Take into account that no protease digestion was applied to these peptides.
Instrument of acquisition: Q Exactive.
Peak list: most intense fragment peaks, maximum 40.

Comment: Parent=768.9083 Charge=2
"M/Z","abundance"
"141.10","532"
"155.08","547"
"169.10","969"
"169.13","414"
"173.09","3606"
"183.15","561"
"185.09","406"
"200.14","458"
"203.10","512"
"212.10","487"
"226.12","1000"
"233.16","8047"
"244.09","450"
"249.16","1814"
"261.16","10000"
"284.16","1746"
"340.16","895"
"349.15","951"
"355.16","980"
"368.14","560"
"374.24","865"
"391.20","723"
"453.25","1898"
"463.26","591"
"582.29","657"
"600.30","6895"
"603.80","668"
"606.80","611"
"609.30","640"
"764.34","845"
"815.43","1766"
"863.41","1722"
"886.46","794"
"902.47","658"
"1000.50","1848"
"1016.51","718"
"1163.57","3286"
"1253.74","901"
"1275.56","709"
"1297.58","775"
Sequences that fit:
#1 IFIYNASKPQNLE | secure
Modifications: none
Formula: C71H109N17O21
Monoisotopic mass: 1535.7984 Da
Precursor mass error: +2.4 ppm
Intensity explained: 63%
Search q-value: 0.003
Order not shown by the fragments: I1-F2, S7-K8, P9-E13
Peaks accounted for:
226.12 int(PQ)
233.16 a2
261.16 b2
340.16 int(PQN)
349.15 int(YNA)
374.24 b3
391.20 int(IYN)
453.25 int(PQNL)
582.29 y10²⁺
600.30 y5
815.43 y7
886.46 y8
1000.50 y9
1163.57 y10